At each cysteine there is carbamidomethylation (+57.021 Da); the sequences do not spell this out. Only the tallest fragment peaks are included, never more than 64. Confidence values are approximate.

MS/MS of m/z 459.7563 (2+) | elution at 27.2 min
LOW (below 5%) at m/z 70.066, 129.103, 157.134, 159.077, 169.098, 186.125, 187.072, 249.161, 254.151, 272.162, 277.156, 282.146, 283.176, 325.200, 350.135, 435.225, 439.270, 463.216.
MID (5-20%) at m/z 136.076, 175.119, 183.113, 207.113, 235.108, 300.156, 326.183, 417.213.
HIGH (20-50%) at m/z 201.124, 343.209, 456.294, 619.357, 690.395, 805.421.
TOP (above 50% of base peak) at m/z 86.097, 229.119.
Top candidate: LDAYIPAR
Estimated confidence: confident, 99%
Modified residues: none; Error: +1.1 ppm; Cleavages seen: 6 of 7; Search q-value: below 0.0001; Residues the ladder does not order: P6-A7
Peak assignments: {"y1+": 175.12, "y3+": 343.21, "y4+": 456.29, "y5+": 619.36, "y6+": 690.40, "y7+": 805.42, "b2+": 229.12, "b3+": 300.16, "b4+": 463.22, "y3-H2O+": 325.20, "y3-NH3+": 326.18, "y4-NH3+": 439.27, "b3-H2O+": 282.15, "a2+": 201.12, "a3+": 272.16, "a4+": 435.23, "int DA-CO": 159.08, "int PA": 169.10, "int DA": 187.07, "int AY-CO": 207.11, "int AY": 235.11, "int YI-CO": 249.16, "int YI": 277.16, "int DAY": 350.14, "imm(P)": 70.07, "imm(L/I)": 86.10, "imm(Y)": 136.08}

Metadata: Sample from Photorhabdus laumondii. Digestion of the proteins employed trypsin. Note that the instrument was Q Exactive.